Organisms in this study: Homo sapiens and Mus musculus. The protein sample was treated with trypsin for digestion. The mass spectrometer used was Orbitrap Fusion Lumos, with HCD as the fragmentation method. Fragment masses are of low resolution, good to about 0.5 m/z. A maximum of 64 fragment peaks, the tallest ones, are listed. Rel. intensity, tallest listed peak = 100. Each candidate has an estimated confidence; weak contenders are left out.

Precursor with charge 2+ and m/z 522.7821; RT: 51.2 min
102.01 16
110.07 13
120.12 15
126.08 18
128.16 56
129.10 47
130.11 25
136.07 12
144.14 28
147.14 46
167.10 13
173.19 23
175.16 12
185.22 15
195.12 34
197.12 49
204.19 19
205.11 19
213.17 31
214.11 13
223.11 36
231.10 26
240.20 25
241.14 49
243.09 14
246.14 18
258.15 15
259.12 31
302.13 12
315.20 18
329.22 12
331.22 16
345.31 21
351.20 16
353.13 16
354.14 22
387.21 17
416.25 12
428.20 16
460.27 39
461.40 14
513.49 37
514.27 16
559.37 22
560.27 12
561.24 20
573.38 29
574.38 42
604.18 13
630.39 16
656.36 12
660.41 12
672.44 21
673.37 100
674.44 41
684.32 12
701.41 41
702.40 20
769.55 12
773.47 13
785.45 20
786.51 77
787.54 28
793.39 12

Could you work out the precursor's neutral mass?
The calculation (m/z − 1.00728) × 2 returns 1043.550 Da.

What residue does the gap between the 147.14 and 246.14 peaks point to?
Gap of 99.00 observed, consistent with residue mass 99.07 for valine (V).

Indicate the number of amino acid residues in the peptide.
The peptide has 10 residues.

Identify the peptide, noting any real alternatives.
GAEVDLVDVK, 95%

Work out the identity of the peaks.
147.14 -> y1, 246.14 -> y2, 460.27 -> y4, 573.38 -> y5, 258.15 -> b3, 684.32 -> b7, 240.20 -> b3-H2O, 329.22 -> a4, 513.49 -> precursor-H2O^2, 461.40 -> y4+i

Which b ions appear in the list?
b3 and b7.

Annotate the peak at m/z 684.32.
m/z: 684.32 | Ion: b7 | Description: the first 7 residues (GAEVDLV), charge 1+

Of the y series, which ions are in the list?
y1, y2, y4 and y5.